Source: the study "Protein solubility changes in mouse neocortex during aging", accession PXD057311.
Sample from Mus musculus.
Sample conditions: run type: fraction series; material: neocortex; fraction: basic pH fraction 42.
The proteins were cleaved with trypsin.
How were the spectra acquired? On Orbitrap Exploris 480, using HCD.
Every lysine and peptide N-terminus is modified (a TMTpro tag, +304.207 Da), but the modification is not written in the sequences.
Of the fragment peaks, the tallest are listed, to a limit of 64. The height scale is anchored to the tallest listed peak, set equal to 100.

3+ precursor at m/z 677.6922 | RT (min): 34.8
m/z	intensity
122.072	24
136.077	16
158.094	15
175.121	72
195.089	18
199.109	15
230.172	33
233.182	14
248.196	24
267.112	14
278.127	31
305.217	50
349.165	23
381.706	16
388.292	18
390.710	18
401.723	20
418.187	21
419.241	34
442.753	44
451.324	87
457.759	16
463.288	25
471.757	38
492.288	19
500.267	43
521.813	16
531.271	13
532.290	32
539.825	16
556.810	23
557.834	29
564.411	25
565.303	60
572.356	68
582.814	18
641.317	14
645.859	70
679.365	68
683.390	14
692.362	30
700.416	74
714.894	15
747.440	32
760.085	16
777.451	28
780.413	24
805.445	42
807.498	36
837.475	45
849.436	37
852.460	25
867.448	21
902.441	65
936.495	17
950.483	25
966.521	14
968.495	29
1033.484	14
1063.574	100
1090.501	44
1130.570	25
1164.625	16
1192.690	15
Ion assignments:
158.094 y1-NH3
175.121 y1
305.217 cleaved tag
419.241 y8 2+
463.288 b2
532.290 y10 2+
572.356 y6
582.814 y11 2+
679.365 b4
683.390 y7-NH3
700.416 y7
780.413 b5
837.475 y8
849.436 b6-H2O
867.448 b6
950.483 b7-H2O
966.521 y9
968.495 b7
1063.574 y10
1164.625 y11
Candidate: SASETSTPEHQGGGLLR (confidence 0.99)
Formula: C78[13C]7H140N24[15N]2O31 | Explained intensity: 39% | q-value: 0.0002 | From protein: Fibronectin type III domain-containing protein 5 (Fndc5, Q8K4Z2) | Location: 221-237 | Organism: Mus musculus | Precursor neutral mass: 2030.055 Da